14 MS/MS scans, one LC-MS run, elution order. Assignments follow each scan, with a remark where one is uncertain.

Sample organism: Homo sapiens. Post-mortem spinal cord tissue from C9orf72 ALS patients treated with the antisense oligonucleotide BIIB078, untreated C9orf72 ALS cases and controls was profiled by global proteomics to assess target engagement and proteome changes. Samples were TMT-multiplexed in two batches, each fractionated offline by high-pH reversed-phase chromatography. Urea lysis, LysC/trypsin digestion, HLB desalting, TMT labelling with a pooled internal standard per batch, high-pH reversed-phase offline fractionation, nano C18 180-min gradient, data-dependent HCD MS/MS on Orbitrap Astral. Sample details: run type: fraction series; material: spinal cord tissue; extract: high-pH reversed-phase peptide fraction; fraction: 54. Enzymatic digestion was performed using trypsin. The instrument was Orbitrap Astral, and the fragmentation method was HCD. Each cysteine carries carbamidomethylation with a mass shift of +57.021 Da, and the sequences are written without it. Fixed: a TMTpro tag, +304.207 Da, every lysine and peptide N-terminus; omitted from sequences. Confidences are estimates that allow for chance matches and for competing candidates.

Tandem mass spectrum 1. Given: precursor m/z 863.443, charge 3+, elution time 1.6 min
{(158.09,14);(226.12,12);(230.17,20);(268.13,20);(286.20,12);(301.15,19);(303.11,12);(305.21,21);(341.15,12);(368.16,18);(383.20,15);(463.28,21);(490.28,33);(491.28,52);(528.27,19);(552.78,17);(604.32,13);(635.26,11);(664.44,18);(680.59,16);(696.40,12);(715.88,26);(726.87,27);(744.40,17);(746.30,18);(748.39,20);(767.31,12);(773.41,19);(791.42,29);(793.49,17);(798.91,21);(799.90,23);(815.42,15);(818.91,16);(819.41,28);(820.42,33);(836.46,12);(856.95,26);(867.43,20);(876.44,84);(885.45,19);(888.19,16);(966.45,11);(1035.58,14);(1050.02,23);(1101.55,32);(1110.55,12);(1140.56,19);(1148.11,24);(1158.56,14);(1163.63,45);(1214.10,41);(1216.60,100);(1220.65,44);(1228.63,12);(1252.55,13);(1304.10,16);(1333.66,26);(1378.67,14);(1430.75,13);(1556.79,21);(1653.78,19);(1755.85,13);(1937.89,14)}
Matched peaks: b7 at 876.44, b2 at 491.28, y8 at 1163.63, y9 at 1220.65, y6^2 at 490.28, b9 at 1101.55, a6 at 791.42, b6 at 819.41, y14^2 at 856.95, y11^2 at 715.88, y13-NH3^2 at 799.90, a2 at 463.28, intact tag at 305.21, b5 at 748.39, internal GPP(+15.99) at 268.13, b10-H2O at 1140.56, y15^2 at 885.45, y3 at 664.44, y4 at 793.49, y12^2 at 744.40, y1-NH3 at 158.09, b10 at 1158.56, b3 at 604.32, y11 at 1430.75, internal PQ at 226.12
Peptide call: GEP(+15.99)GSAGPQGPP(+15.99)GPSGEEGKR
How sure: 0.70

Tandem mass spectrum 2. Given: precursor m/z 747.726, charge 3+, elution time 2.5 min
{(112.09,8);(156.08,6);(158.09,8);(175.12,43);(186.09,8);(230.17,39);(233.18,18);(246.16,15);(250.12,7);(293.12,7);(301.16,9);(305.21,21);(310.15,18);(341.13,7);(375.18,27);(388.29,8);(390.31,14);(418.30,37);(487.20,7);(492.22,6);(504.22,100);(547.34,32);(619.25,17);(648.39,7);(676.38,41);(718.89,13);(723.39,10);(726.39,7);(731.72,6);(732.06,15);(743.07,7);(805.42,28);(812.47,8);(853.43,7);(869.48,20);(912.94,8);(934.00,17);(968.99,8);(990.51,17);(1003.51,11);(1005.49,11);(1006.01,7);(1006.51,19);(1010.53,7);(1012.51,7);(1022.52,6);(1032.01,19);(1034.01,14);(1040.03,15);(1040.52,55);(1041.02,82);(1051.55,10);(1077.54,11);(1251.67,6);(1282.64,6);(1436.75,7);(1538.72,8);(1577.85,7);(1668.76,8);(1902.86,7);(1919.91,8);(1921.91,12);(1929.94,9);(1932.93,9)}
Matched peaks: y4 at 504.22, y1 at 175.12, b3 at 676.38, b1 at 418.30, b2 at 547.34, b4 at 805.42, y3-H2O at 375.18, intact tag at 305.21, b10^2 at 869.48, y5 at 619.25, b6 at 990.51, y2 at 246.16, a1 at 390.31, y10^2 at 718.89, b7 at 1077.54, y6 at 1051.55, y1-NH3 at 158.09, imm R-NH3 at 112.09, internal GQ at 186.09, prec-CH4SO^3 at 726.39, a3 at 648.39, y10 at 1436.75, y4-NH3 at 487.20, y8 at 1251.67
Peptide call: LEEEGQSLKDE(-18.01)M(+15.99)AR
How sure: 0.80

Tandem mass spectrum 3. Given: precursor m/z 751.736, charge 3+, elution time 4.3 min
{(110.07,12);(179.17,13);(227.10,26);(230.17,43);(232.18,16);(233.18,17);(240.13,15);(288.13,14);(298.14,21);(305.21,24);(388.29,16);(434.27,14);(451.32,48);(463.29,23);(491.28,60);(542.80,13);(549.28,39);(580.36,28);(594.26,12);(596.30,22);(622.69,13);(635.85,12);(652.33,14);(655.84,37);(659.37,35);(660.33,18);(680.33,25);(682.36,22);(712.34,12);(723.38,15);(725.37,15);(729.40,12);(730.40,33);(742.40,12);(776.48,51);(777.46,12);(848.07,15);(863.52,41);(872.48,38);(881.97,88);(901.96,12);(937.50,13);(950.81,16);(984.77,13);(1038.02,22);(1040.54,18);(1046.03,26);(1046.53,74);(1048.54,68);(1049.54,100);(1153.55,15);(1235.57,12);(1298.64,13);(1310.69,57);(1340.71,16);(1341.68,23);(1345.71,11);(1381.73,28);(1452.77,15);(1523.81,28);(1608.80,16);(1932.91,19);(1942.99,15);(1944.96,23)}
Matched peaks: y16^2 at 881.97, b2 at 491.28, y10 at 1310.69, y4 at 776.48, y1 at 451.32, y5 at 863.52, b7 at 872.48, y10^2 at 655.84, b4 at 659.37, b5 at 730.40, y2 at 580.36, y11 at 1381.73, y13 at 1523.81, intact tag at 305.21, a2 at 463.29, y11-H2O^2 at 682.36, internal EPA at 298.14, y12 at 1452.77, internal PAA at 240.13, y17-H2O^2 at 937.50
Peptide call: GEPAAAAAPEAGASPVEK and a sodium ion in place of a proton (+21.982 Da), position not fixed by the fragments
How sure: 0.90
Protein's organism: Homo sapiens

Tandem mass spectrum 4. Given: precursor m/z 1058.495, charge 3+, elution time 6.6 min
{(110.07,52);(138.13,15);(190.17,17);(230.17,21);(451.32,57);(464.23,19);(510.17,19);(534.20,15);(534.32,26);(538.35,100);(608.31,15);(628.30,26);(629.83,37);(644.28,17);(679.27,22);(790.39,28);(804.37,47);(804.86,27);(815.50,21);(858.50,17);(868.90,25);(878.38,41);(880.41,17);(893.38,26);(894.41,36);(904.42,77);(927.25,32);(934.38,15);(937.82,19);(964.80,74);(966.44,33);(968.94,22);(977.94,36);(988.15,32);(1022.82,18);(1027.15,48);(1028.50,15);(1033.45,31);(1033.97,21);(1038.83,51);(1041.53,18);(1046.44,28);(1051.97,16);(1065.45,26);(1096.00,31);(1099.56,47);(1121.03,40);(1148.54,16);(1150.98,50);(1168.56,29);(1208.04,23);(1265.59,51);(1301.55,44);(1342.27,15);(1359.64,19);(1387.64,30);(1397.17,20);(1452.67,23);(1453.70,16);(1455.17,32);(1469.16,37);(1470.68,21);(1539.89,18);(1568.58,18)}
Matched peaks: y2 at 538.35, y1 at 451.32, imm H at 110.07, b7 at 1099.56, b8-H2O at 1168.56, b2 at 534.32, b6 at 1028.50
Peptide call: TQYEAMASSN(+0.98)M(+15.99)HEAEEWYRSK
How sure: 0.40
Close rivals: TQYEAMASSNM(+15.99)HEAEEWYRSK picked at isotope +1 (prob. 0.15)
The extra dalton could be deamidation or an isotope peak.

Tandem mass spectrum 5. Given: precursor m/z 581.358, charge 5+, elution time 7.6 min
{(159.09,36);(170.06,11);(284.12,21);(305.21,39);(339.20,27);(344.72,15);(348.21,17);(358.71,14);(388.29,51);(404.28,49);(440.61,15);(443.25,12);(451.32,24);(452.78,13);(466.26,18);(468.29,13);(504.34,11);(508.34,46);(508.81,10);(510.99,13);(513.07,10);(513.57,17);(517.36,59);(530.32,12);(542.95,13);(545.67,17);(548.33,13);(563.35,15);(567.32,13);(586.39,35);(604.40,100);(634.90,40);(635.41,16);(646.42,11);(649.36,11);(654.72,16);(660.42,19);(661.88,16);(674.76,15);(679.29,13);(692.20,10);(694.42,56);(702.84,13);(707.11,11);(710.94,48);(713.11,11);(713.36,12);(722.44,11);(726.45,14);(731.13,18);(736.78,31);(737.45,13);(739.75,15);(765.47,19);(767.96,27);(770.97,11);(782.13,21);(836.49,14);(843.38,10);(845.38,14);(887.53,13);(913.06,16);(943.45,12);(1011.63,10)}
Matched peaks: b3 at 604.40, b2 at 517.36, y3 at 694.42, b1 at 404.28, b8^2 at 710.94, y2 at 508.34, y6^2 at 634.90, intact tag at 305.21, imm W at 159.09, b3-H2O at 586.39, b13^3 at 736.78, b9^2 at 767.96, y3-NH3^2 at 339.20, y1 at 451.32, internal PAD at 284.12, y4 at 765.47, b7^2 at 660.42, y5 at 836.49, b6 at 887.53, internal DK at 548.33, b12^3 at 713.11, internal KA at 504.34, internal NVK at 646.42
Peptide call: VLSPADKTNVKAAWGK picked at isotope +1
How sure: 0.99
Formula: C108[13C]28H225N25[15N]8O34
Protein's organism: Homo sapiens

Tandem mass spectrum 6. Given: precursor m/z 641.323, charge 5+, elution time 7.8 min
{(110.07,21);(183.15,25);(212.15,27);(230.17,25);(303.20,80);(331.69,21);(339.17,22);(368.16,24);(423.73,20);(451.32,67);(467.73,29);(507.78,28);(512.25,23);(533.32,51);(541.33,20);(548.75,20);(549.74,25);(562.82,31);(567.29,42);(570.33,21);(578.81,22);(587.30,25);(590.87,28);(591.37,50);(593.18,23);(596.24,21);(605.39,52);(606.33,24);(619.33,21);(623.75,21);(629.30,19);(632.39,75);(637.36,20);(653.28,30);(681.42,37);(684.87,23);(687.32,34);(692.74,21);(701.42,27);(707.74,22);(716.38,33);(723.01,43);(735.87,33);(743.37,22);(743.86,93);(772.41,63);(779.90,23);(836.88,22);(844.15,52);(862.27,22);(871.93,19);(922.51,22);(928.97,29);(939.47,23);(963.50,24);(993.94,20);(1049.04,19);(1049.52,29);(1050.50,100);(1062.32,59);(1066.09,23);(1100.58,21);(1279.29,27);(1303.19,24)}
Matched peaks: b6 at 1050.50, y11^2 at 743.86, y3^2 at 303.20, b3 at 632.39, y3 at 605.39, b2 at 533.32, y4-H2O at 701.42, y6 at 963.50, imm H at 110.07
Peptide call: EVVCEEPLSPATVPGMHTEDNPGK picked at isotope +1
How sure: 0.85
Formula: C125[13C]14H223N31[15N]4O46S2
Protein's organism: Homo sapiens

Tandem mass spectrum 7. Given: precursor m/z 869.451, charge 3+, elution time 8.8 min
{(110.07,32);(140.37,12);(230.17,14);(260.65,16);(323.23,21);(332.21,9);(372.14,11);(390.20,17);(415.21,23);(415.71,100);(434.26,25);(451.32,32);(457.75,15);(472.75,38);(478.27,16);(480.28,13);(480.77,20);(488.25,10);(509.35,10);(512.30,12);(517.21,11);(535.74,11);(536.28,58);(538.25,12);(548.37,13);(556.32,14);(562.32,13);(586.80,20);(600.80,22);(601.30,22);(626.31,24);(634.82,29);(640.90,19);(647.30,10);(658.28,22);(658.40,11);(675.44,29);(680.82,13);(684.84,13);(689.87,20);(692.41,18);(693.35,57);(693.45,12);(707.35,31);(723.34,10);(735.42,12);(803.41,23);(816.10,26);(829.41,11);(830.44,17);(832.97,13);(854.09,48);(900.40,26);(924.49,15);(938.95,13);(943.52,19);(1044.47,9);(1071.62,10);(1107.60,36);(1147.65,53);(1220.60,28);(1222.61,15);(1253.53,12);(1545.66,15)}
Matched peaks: b5^2 at 415.71, b7^2 at 536.28, b4 at 693.35, y7 at 1147.65, imm H at 110.07, y1 at 451.32, y3-H2O at 675.44, b1 at 434.26, b8^2 iso1 at 601.30, b8^2 at 600.80, b9^2 at 680.82, b3 at 562.32, y3 at 693.45
Peptide call: EGAMHIQECVPEDLELK
How sure: 0.99
Formula: C100[13C]14H186N24[15N]4O36S2
Protein's organism: Homo sapiens
Termini: one end was not made by the enzyme

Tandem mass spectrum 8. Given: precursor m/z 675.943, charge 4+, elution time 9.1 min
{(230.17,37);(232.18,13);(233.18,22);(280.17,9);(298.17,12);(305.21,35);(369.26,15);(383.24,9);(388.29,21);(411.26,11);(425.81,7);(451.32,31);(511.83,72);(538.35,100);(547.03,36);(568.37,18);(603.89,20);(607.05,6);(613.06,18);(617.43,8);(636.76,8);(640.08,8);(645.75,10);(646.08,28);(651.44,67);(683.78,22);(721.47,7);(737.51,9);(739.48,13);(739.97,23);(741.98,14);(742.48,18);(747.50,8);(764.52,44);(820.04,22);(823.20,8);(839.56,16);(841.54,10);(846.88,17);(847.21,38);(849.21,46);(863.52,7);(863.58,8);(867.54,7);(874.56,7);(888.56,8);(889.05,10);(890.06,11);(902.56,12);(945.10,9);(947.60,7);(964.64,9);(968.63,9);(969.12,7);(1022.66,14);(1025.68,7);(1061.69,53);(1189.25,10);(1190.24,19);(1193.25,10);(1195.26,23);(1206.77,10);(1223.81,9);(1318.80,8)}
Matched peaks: y2 at 538.35, b4^2 at 511.83, y3 at 651.44, y7 at 1061.69, y4 at 764.52, b7^3 at 547.03, intact tag at 305.21, y1 at 451.32, b10^3 at 646.08, b11^3 at 683.78, b7^2 at 820.04, b6^2 at 603.89, b9^3 at 613.06, b5^2 at 568.37, y10^2 at 839.56, b1^2 at 369.26, b4 at 1022.66, internal PTV at 298.17, internal PTVI at 411.26, b6 at 1206.77, y11-NH3^2 iso1 at 889.05, b10^2 at 968.63, y6 at 964.64, b1 at 737.51, internal PTV-H2O at 280.17, y5 at 863.58, y11-NH3^2 at 888.56, internal LAK at 617.43, y8^2 at 747.50, y6-NH3 at 947.60, b12^3 at 721.47, b2^2 at 425.81
Peptide call: KLGN(+0.98)LAKPTVIISK picked at isotope +1
How sure: 0.90
Formula: C100[13C]28H223N21[15N]8O31
Protein's organism: Homo sapiens

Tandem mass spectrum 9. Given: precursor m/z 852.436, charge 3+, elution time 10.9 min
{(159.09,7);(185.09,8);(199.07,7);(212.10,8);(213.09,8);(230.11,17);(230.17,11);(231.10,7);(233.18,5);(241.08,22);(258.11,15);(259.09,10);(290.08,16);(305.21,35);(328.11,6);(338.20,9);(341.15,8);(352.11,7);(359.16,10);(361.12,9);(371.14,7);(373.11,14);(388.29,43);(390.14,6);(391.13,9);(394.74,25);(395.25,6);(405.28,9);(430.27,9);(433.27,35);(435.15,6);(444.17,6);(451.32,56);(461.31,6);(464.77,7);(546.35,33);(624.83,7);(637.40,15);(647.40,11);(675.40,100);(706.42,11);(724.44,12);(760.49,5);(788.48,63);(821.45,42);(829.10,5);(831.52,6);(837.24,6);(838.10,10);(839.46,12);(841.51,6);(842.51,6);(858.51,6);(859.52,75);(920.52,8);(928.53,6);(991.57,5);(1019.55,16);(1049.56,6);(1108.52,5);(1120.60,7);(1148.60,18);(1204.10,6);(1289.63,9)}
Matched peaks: b3 at 675.40, b5 at 859.52, b4 at 788.48, y1 at 451.32, y4 at 821.45, b1 at 433.27, intact tag at 305.21, b2 at 546.35, internal EE-H2O at 241.08, b7 at 1148.60, internal TQ at 230.11, b6 at 1019.55, internal CE at 290.08, internal QE at 258.11, y2 at 637.40, y3 at 724.44, a3 at 647.40, y3-H2O at 706.42, internal EE at 259.09, a1 at 405.28, y8-NH3 at 1289.63, internal ACE at 361.12, internal ET-H2O at 213.09, y5 at 920.52, internal TQ-H2O at 212.10, internal ET at 231.10, a7 at 1120.60, imm W at 159.09, y6 at 1049.56, b5-NH3 at 842.51, a5 at 831.52, b5-H2O at 841.51, a4 at 760.49
Peptide call: QLELACETQEEVD(-18.01)SWK
How sure: 0.75
Close rivals: QLELACETQEEVDS(-18.01)WK (prob. 0.10)
The fragments leave the site open.
Protein's organism: Homo sapiens

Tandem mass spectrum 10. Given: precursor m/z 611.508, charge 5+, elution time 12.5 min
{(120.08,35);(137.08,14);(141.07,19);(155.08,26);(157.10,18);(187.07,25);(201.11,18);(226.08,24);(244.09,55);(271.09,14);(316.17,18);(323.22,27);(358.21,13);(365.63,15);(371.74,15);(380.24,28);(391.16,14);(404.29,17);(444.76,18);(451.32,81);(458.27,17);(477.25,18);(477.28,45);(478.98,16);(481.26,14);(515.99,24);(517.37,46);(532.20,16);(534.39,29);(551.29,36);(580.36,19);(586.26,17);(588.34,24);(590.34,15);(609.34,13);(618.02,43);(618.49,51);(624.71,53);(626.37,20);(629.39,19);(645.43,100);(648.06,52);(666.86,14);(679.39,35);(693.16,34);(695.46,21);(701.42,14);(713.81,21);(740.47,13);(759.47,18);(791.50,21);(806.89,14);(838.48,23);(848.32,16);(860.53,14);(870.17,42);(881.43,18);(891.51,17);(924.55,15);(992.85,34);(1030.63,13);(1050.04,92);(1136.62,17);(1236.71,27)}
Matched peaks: b3 at 645.43, y1 at 451.32, b2 at 517.37, imm F at 120.08, y2 at 580.36, b4 at 759.47, y6-NH3^2 at 477.25, b1 at 404.29, b7 at 1136.62, internal ECEL at 532.20, internal NEF at 391.16
Peptide call: VIQNEFTVGEECELETMTGEK picked at isotope +2
How sure: 0.90
Formula: C118[13C]14H213N27[15N]4O46S2

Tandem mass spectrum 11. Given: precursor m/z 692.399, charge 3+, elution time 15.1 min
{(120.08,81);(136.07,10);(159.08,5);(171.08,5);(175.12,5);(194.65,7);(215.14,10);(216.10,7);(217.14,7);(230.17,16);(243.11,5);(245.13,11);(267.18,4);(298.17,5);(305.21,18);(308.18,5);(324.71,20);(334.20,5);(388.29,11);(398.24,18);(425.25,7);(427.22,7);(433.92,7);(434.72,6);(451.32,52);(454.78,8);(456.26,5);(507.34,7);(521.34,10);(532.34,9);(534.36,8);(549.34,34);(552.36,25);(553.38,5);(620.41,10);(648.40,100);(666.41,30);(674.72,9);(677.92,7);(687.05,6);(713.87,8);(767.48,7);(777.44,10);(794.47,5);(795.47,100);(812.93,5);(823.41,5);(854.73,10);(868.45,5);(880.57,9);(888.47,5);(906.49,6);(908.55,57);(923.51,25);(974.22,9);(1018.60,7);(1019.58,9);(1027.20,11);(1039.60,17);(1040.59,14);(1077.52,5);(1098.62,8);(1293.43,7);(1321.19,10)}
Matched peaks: b3 at 648.40, b4 at 795.47, imm F at 120.08, b5 at 908.55, y1 at 451.32, b2 at 549.34, y3 at 666.41, y5 at 923.51, y2 at 552.36, y3-H2O^2 at 324.71, intact tag at 305.21, b6 at 1039.60, internal LM at 245.13, a3 at 620.41, a2 at 521.34, y4-NH3 at 777.44, y6-NH3 at 1019.58, y2-H2O at 534.36, internal NT at 216.10, internal LM-CO at 217.14, y6-H2O at 1018.60, a4 at 767.48, y5-NH3 at 906.49, y4 at 794.47, internal QN at 243.11
Peptide call: PFVFLMIEQNTK
How sure: 0.99
Formula: C85[13C]14H157N17[15N]4O24S
Protein's organism: Homo sapiens

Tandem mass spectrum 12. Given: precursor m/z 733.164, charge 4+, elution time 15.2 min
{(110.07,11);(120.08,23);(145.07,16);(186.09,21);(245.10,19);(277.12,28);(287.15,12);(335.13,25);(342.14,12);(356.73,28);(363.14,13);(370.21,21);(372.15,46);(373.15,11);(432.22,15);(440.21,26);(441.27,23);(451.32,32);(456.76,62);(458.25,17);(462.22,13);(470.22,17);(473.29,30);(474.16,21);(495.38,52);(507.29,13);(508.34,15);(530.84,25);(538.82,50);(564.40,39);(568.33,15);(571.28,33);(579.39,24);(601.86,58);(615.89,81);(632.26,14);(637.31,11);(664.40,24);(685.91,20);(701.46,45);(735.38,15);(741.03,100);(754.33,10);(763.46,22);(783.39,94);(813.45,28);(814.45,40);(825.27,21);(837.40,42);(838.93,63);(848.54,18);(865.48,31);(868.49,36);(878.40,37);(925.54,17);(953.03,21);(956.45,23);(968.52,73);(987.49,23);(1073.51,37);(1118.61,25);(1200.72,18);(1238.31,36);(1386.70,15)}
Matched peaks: y3 at 701.46, b4 iso1 at 814.45, y2 at 564.40, y1 at 451.32, y5^2 at 473.29, b4 at 813.45, b3-H2O at 664.40, imm F at 120.08, y4 at 848.54, y8 at 1200.72, imm H at 110.07
Peptide call: YTIMVLFANQEIPASPFHIK picked at isotope +2
How sure: 0.90
Formula: C126[13C]14H217N27[15N]4O34S
Protein's organism: Homo sapiens

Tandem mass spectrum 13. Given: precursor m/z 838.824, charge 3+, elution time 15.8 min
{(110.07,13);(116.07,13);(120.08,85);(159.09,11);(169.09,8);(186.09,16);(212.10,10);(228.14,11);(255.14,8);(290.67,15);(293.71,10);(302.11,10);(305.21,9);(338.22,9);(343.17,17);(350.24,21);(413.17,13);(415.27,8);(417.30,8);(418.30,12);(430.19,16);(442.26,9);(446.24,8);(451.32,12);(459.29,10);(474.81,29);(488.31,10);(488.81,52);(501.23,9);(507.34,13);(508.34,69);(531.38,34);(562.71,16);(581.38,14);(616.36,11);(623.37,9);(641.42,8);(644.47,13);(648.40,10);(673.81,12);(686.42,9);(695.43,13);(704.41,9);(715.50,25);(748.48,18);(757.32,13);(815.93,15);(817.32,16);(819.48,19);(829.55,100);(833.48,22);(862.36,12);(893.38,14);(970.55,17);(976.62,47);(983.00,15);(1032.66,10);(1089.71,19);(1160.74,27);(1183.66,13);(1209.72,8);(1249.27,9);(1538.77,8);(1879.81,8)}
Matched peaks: b5 at 829.55, imm F at 120.08, y2 at 508.34, b6 at 976.62, b2 at 531.38, b8 at 1160.74, b4 at 715.50, b7 at 1089.71, b3 at 644.47, b1 at 418.30, y1 at 451.32, intact tag at 305.21
Peptide call: ILLANFLAQ(+0.98)TEALM(+15.99)RGK
How sure: 0.60
Close rivals: ILLANFLAQTEALM(+15.99)RGK picked at isotope +1 (prob. 0.30)
The extra dalton could be deamidation or an isotope peak.
Protein's organism: Homo sapiens

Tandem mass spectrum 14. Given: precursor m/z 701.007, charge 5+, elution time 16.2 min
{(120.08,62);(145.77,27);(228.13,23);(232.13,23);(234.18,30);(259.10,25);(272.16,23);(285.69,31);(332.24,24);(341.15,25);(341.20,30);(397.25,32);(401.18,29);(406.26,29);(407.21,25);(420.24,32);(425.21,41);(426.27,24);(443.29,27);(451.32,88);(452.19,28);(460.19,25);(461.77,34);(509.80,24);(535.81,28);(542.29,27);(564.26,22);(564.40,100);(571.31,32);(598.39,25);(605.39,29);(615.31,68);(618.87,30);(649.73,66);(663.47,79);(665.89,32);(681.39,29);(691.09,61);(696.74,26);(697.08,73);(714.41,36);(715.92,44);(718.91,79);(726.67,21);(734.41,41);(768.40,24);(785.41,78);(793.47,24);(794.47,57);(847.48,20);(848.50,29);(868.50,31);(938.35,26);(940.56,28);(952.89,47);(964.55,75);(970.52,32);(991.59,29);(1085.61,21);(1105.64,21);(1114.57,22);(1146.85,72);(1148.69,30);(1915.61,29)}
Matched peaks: y2 at 564.40, y1 at 451.32, y3 at 663.47, imm F at 120.08, b4 at 794.47, internal SIVP at 397.25, internal PSSSIV at 571.31, b7 at 1148.69, b1 at 406.26, b3 at 681.39, y3^2 at 332.24, internal GTI at 272.16, y13^2 at 847.48
Peptide call: TFQLQLLSPSSSIVPAFNTGTITQVIK picked at isotope +2
How sure: 0.90
Formula: C148[13C]14H266N34[15N]4O46
Protein's organism: Homo sapiens